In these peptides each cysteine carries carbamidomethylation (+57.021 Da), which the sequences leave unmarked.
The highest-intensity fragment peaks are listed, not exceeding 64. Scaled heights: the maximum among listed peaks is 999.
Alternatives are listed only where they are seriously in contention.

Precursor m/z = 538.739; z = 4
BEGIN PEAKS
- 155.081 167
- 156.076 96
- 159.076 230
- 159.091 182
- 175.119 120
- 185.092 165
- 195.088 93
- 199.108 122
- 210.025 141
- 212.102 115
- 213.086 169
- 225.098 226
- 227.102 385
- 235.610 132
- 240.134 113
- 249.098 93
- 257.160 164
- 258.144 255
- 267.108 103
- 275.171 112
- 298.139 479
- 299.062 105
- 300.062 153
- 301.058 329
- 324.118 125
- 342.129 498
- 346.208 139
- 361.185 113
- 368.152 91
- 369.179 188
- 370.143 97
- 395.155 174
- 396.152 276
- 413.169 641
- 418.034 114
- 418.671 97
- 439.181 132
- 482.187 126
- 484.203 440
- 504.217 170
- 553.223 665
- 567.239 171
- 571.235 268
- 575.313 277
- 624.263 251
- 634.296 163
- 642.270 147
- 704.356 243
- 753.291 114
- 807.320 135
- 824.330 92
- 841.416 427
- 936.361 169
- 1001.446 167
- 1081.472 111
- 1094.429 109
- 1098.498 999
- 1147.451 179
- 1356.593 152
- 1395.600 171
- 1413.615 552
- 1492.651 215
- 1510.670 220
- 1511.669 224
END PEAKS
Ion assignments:
  1098.50 y10
  553.22 b6-H2O
  413.17 b4
  1413.62 y14
  342.13 b3
  298.14 int(PEA)
  484.20 b5
  841.42 y8
  227.10 int(PE)
  575.31 y6
  571.24 b6
  258.14 y2-NH3
  624.26 b7-H2O
  704.36 y7
  159.08 int(AS)
  1511.67 y15 isotope
  1510.67 y15
  1492.65 y15-H2O
  369.18 int(PEAA)
  395.16 b4-H2O
  1395.60 y14-H2O
  213.09 b2
  155.08 int(PG)
  1001.45 y9
  185.09 a2
  257.16 y2-H2O
  1356.59 y13
  642.27 b7
  346.21 y3
  324.12 b3-H2O
  199.11 int(PE-CO)
  212.10 int(NP)
  275.17 y2
  1081.47 y10-NH3
  267.11 int(HE)
  249.10 int(HE-H2O)
Proposed sequence: DPEAASAPGSGNPCHEASAAQK - 99%
Formula: C86H134N28O35S
Calculated mass: 2150.9287 Da
Share of listed intensity explained: 71%
Cleavages seen: 15 of 21
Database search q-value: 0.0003
Source protein: Dermcidin (DCD, P81605)
Position in protein: 21-42
Organism: Homo sapiens
Neutral mass: 2150.927 Da
Specificity: one end was not made by the enzyme

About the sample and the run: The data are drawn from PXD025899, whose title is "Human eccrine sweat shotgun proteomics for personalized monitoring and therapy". Sample: Homo sapiens. Sample details: material: eccrine sweat; clinical group: healthy. The peptides come from proteins digested with trypsin. The mass spectrometer used for acquisition was Q Exactive Plus. The software merged each recognised isotope cluster into one peak at charge 1.